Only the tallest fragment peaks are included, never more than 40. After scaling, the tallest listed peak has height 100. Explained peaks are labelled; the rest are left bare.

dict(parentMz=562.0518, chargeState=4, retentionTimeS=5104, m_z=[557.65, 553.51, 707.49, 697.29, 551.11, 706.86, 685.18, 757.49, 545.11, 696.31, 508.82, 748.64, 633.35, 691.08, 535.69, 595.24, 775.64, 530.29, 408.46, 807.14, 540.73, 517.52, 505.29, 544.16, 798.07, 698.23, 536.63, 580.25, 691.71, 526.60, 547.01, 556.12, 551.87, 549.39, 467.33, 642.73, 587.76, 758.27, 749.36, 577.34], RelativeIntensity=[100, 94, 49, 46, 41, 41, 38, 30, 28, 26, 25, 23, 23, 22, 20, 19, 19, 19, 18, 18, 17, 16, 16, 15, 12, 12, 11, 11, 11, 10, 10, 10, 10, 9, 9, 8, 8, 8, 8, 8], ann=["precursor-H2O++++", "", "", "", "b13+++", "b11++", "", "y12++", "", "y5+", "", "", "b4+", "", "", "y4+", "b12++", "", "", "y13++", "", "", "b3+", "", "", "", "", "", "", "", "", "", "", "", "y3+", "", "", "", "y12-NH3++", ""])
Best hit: [+229.1629]-SSTQVSVRPLQHTQYER
Estimated probability: 0.99
PTMs: a TMT 6/10/11-plex tag on the N-terminus; Elemental formula: C93[13C]4H158N29[15N]O31; Calculated monoisotopic mass: 2244.1814 Da; Error: -1.5 ppm; Intensity explained: 38%; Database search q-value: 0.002

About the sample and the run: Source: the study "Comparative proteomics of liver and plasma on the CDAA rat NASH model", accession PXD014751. Species: Rattus norvegicus. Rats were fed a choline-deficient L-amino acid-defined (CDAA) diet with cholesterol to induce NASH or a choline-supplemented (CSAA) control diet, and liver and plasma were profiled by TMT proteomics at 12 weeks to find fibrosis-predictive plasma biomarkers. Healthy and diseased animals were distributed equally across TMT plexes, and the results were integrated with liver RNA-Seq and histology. Sample details: strain: Han Wistar (RjHan:WI); time: 12 weeks on diet; diet: CDAA and CSAA animals mixed in one TMT plex. The proteins were cleaved with trypsin. Tandem mass spectra were obtained on Orbitrap Fusion Lumos by means of CID fragmentation. Fragments were measured at unit resolution, so match them within 0.5 m/z.